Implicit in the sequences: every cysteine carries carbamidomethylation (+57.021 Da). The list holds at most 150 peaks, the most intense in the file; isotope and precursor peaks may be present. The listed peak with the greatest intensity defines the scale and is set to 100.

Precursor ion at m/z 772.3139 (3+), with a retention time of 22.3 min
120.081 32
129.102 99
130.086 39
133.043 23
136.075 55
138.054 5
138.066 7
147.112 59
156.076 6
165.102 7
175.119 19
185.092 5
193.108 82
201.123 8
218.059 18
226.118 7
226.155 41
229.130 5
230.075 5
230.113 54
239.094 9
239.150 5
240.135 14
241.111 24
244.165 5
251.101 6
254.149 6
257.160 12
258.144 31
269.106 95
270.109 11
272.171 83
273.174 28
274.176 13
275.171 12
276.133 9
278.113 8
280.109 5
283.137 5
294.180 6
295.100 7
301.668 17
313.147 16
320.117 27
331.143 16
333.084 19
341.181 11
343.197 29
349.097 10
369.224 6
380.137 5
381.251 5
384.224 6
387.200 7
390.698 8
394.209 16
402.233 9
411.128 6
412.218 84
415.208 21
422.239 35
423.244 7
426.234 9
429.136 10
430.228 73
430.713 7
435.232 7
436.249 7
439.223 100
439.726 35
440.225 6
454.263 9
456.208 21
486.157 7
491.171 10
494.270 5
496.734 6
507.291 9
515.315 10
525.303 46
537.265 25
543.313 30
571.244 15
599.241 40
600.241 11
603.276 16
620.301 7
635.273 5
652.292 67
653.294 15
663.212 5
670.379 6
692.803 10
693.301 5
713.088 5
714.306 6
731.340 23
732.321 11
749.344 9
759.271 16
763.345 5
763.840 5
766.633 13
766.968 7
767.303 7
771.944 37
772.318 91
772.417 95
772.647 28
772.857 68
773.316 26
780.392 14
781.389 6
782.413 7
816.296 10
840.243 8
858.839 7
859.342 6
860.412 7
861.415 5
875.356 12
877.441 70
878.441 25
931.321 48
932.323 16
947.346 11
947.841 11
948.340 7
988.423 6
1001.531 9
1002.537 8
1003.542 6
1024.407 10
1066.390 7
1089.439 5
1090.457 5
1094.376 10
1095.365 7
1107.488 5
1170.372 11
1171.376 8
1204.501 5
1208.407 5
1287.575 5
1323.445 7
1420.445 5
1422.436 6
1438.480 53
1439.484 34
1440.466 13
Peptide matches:
1. HMCGLCGDYNDDPKN(+0.98)DFQK (0.99)
Modifications: deamidation on N15
Formula: C95H139N27O35S3
Mass error: +4.7 ppm
Cleavages seen: 18 of 18
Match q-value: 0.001
From protein: Mucin-2 (Fcgbpl1, E9PVG8)
Position in protein: 967-985
Taxon: Mus musculus
Order taken from the database: none
Peak labels: 120.081 [immonium F], 129.102 [y1-18], 130.086 [y1-17], 133.043 [immonium C(cam)], 136.075 [immonium Y], 147.112 [y1], 218.059 [internal-CG], 226.155 [internal-PK], 230.075 [internal-ND], 241.111 [a2], 257.160 [y2-18], 258.144 [y2-17], 269.106 [b2], 270.109 [b2 iso1], 275.171 [y2], 276.133 [internal-FQ], 278.113 [internal-YN], 331.143 [internal-CGL], 333.084 [internal-CGD], 341.181 [internal-DPK], 349.097 [internal-MCG], 380.137 [b6^2+], 390.698 [y6^2+], 411.128 [b3-18], 422.239 [y3], 423.244 [y3 iso1], 429.136 [b3], 430.713 [y7-17^2+], 439.223 [y7^2+], 439.726 [y7^2+ iso1], 440.225 [y7^2+ iso2], 456.208 [internal-DDPK], 486.157 [b4], 491.171 [internal-CGLC], 496.734 [y8^2+], 537.265 [y4], 571.244 [a5], 599.241 [b5], 600.241 [b5 iso1], 603.276 [internal-PKN(+0.98)DF], 652.292 [y5], 653.294 [y5 iso1], 692.803 [y11^2+], 693.301 [y11^2+ iso1], 759.271 [b6], 766.633 [prec-17^3+], 766.968 [prec-17^3+ iso1], 767.303 [prec-17^3+ iso2], 780.392 [y6], 781.389 [y6 iso1], 816.296 [b7], 858.839 [y14^2+], 859.342 [y14^2+ iso1], 860.412 [y7-17], 861.415 [y7-17 iso1], 877.441 [y7], 878.441 [y7 iso1], 931.321 [b8], 932.323 [b8 iso1], 947.346 [b16^2+], 947.841 [b16^2+ iso1], 948.340 [b16^2+ iso2], 1066.390 [a9], 1089.439 [y18^2+], 1090.457 [y9-17], 1094.376 [b9], 1107.488 [y9], 1204.501 [y10-17], 1323.445 [b11], 1438.480 [b12], 1439.484 [b12 iso1]

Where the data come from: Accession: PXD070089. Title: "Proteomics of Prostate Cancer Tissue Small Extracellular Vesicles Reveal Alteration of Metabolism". organism=Mus musculus. Conditions of this sample: material: prostate tissue small extracellular vesicles; extract: ultracentrifugation with iodixanol density cushion. Protease for the digest: trypsin. Fragmentation was carried out by HCD, with Q Exactive HF as the instrument.